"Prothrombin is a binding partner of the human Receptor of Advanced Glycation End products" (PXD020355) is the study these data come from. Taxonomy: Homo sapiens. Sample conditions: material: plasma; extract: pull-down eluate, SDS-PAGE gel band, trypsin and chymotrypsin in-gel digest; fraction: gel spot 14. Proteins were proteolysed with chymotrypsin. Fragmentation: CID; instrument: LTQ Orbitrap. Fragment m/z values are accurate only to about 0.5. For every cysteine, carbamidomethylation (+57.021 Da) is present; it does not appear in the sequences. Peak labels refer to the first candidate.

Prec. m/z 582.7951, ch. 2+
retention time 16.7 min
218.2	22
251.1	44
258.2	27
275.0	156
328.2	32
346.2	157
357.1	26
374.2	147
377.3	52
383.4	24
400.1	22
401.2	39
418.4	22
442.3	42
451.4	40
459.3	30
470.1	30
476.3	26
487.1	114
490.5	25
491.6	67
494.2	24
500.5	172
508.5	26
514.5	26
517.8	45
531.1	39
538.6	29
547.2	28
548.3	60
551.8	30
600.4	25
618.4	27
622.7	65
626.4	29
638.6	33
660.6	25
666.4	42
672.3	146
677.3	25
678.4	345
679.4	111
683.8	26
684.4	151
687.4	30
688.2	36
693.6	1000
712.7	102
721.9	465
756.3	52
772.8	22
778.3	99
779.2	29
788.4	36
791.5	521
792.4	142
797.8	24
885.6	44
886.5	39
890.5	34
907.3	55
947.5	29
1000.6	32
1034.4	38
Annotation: {"y6": 791.5, "y5": 678.4, "b9 2+": 500.5, "a4": 346.2, "b3": 275.0, "b4": 374.2, "y6 iso1": 792.4, "b5": 487.1, "y5 iso1": 679.4, "y4-NH3": 548.3, "b7": 756.3, "b8": 885.6, "y7": 890.5, "y8": 947.5, "y4-H2O": 547.2, "b6": 600.4, "b2": 218.2}
Leading candidate: CGGVIIRENF, very strong, 99%
PTMs: only the fixed ones
Monoisotopic mass: 1163.5757 Da
Cleavages seen: 8 of 9
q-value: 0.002
Protein: Vitamin K-dependent protein Z (PROZ, P22891)
Location: 203-212
Order not shown by the fragments: C1-G2